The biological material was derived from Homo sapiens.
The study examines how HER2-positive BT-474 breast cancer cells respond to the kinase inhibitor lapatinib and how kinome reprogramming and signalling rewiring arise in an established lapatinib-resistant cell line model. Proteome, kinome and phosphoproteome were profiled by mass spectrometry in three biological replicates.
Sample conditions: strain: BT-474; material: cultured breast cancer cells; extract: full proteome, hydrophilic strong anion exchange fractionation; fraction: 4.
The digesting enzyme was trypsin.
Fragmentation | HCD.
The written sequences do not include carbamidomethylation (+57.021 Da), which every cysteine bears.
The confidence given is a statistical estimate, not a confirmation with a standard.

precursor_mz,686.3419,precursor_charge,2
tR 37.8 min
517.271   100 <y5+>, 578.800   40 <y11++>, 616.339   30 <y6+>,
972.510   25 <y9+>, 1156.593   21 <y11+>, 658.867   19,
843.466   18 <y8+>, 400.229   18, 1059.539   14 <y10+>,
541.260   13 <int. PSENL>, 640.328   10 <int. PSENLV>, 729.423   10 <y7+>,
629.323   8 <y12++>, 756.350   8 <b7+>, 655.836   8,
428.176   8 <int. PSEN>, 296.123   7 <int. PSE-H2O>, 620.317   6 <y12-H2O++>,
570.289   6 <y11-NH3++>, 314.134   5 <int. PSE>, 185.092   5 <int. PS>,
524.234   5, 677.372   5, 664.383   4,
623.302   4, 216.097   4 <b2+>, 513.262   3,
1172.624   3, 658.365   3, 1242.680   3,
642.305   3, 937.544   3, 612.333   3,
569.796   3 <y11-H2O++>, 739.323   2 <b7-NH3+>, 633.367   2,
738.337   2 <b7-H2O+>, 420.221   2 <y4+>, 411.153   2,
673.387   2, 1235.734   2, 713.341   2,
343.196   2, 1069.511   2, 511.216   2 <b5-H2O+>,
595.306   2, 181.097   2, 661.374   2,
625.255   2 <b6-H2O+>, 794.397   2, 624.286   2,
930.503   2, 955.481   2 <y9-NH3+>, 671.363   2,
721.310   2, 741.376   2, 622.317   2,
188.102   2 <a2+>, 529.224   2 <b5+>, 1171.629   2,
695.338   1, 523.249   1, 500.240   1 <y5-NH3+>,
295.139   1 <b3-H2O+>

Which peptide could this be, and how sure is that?
1) (carb)-ATPSENLVPSSAR (prob. 99%)

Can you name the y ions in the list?
y4, y5, y6, y7, y8, y9, y10, y11 and y12.

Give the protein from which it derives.
Cleavage and polyadenylation specificity factor subunit 7 (CPSF7, Q8N684), residues 202 to 214.

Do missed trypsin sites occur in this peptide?
Zero missed sites.